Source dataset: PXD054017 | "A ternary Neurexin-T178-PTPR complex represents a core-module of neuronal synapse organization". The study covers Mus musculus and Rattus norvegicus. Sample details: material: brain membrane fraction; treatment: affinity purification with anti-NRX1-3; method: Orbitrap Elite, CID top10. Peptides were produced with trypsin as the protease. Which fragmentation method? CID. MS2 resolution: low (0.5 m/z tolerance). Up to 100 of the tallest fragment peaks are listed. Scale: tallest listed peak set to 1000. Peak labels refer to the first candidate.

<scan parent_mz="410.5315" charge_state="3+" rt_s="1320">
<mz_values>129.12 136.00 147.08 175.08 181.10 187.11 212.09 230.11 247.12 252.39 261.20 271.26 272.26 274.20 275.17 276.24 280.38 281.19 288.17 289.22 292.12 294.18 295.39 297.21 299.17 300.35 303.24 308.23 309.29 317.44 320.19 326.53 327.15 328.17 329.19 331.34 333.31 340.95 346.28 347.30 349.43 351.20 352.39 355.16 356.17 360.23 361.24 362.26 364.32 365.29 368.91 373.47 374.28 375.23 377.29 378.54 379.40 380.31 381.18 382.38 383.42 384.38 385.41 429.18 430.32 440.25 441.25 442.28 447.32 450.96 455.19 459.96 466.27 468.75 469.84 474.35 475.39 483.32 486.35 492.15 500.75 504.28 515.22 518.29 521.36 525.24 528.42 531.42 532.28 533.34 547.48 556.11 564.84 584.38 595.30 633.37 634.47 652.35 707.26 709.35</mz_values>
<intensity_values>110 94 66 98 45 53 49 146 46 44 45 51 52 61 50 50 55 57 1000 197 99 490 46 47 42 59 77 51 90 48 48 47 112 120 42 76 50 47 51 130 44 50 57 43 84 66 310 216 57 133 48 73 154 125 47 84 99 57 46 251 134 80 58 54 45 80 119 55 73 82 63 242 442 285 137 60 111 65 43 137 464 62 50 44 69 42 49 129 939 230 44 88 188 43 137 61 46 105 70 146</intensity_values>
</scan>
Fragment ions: 147.08 (y1 +K); 294.18 (y2 +F); 466.27 (y4 +GD); 595.30 (y5 +E); 652.35 (y6 +G); 709.35 (y7 +G); 500.75 (y9++ +YQ); 564.84 (y10++ +K); 230.11 (b2 +TK); 521.36 (b4 +YQ); 468.75 (b9++); 129.12 (y1-H2O); 309.29 (b6-H2O++); 365.29 (a3); 136.00 (imm(Y))
Proposed sequence: TKYQGGEGDFK - very strong, 99%
Formula: C54H80N14O19 | Mass error: +0.2 ppm | Backbone bonds with an ion: 8 of 10 | Measured neutral mass: 1228.573 Da